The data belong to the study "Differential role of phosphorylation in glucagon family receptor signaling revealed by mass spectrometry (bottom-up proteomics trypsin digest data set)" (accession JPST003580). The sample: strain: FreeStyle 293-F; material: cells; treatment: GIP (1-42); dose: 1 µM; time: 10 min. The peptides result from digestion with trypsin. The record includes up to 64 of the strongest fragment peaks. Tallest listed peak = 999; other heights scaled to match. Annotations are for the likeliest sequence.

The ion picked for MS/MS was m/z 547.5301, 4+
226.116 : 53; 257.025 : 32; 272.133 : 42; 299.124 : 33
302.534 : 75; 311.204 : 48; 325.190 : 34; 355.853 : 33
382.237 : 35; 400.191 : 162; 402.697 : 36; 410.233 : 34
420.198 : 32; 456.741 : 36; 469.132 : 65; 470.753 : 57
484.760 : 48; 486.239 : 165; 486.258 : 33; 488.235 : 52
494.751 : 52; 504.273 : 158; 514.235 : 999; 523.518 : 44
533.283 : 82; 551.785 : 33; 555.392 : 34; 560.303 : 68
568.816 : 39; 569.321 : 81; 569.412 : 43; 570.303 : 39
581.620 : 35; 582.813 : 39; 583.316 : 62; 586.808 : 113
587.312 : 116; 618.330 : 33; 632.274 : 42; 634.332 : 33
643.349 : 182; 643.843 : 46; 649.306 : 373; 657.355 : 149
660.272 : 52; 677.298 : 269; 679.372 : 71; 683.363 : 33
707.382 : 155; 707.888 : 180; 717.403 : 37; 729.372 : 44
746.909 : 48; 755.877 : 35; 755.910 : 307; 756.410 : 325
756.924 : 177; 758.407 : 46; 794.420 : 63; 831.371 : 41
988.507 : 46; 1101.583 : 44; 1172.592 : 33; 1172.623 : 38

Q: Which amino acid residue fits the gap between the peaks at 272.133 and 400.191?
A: The gap is 128.058, which matches glutamine (Q), residue mass 128.059.

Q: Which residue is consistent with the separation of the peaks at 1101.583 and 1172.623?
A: The gap is 71.040, which matches alanine (A), residue mass 71.037.

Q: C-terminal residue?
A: K, that is, lysine.

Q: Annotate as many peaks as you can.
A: [(560.303, "y5"), (657.355, "y6"), (794.420, "y7"), (988.507, "y8"), (494.751, "y8(2+)"), (1101.583, "y9"), (1172.623, "y10"), (586.808, "y10(2+)"), (643.349, "y11(2+)"), (707.382, "y13(2+)"), (755.910, "y14(2+)"), (504.273, "y14(3+)"), (272.133, "b2"), (400.191, "b3"), (514.235, "b4"), (677.298, "b5"), (831.371, "b7"), (486.239, "y8-17(2+)"), (746.909, "y14-18(2+)"), (660.272, "b5-17"), (649.306, "a5"), (226.116, "PGA internal"), (587.312, "y10(2+) 13C"), (707.888, "y13(2+) 13C"), (756.410, "y14(2+) 13C")]

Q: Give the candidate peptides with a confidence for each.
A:
1. RDQNYPGAIAIH[Carbamidomethyl]HPNVAEK: 85%
2. RDQNYPGAIAIHH[Carbamidomethyl]PNVAEK: 5%
Same sequence; the site is what is uncertain.

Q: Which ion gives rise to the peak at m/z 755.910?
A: The peak at m/z 755.910 is y14(2+): the last 14 residues (PGAIAIHHPNVAEK), charge 2+.

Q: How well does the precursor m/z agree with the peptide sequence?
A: The error is -3.1 ppm, given a calculated m/z of 547.5318.

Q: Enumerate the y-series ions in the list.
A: y5, y6, y7, y8, y9, y10, y11, y13 and y14.

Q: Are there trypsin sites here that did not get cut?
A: 1 left uncut: after R1.